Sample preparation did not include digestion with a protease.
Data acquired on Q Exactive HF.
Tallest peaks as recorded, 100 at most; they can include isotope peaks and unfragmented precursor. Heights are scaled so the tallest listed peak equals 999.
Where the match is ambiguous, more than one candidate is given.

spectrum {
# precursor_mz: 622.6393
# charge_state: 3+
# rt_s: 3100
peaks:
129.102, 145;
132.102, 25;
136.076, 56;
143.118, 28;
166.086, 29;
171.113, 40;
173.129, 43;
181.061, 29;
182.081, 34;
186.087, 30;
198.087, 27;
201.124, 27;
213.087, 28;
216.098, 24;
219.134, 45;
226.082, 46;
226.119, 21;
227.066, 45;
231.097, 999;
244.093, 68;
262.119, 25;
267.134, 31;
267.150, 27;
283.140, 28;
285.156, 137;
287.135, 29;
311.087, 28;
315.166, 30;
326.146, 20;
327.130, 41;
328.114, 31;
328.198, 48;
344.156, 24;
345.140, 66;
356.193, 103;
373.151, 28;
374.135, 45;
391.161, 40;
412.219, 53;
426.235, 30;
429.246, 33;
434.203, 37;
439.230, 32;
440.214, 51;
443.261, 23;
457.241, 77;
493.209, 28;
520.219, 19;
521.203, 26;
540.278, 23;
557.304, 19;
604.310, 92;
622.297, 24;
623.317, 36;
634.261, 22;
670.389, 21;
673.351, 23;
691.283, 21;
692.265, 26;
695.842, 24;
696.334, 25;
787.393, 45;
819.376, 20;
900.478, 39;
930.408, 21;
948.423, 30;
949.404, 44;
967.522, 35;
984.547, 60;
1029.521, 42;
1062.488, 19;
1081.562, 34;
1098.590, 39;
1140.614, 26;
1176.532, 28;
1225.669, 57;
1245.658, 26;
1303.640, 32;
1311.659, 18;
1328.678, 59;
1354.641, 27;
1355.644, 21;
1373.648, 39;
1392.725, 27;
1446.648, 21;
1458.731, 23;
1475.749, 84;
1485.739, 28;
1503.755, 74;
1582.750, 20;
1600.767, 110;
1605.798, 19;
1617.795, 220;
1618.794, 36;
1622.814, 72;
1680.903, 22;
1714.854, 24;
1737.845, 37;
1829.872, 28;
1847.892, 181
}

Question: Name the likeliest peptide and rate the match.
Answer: QDFFNGKELNKSINPD
Estimated confidence: 99%
Not ruled out: none

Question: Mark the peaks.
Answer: 231.10 -> y2+ | 1617.80 -> b14-H2O+ | 1475.75 -> y13+ | 1503.76 -> b13-H2O+ | 1622.81 -> y14+ | 244.09 -> b2+ | 345.14 -> y3+ | 1328.68 -> y12+ | 412.22 -> int. SINP | 440.21 -> y4-H2O+ | 226.08 -> b2-H2O+ | 787.39 -> y7+ | 374.14 -> b3-NH3+ | 227.07 -> b2-NH3+ | 949.40 -> b8-NH3+ | 173.13 -> int. SI-CO | 1029.52 -> y9+ | 327.13 -> y3-H2O+ | 391.16 -> b3+ | 900.48 -> y8+ | 1737.85 -> y15+ | 1618.79 -> b14-H2O+ M+1 | 1303.64 -> b11-H2O+ | 328.11 -> y3-NH3+ | 948.42 -> b8-H2O+ | 315.17 -> int. GKE | 373.15 -> b3-H2O+ | 213.09 -> y2-H2O+ | 1176.53 -> b10-NH3+ | 201.12 -> int. SI | 521.20 -> b4-NH3+ | 692.27 -> b6-NH3+ | 696.33 -> b12-NH3++ | 262.12 -> int. FN | 695.84 -> b12-H2O++ | 216.10 -> a2+ | 1714.85 -> b15-H2O+ | 1458.73 -> y13-NH3+ | 443.26 -> int. LNKS | 673.35 -> y6+ | 634.26 -> b5-H2O+ | 691.28 -> b6-H2O+ | 819.38 -> b7-H2O+ | 1605.80 -> y14-NH3+ | 1062.49 -> b9-NH3+ | 520.22 -> b4-H2O+ | 1311.66 -> y12-NH3+

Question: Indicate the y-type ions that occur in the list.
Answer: y2, y3, y6, y7, y8, y9, y12, y13, y14 and y15.

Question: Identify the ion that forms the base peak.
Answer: m/z 231.097 = y2+; the last 2 residues (PD), charge 1+.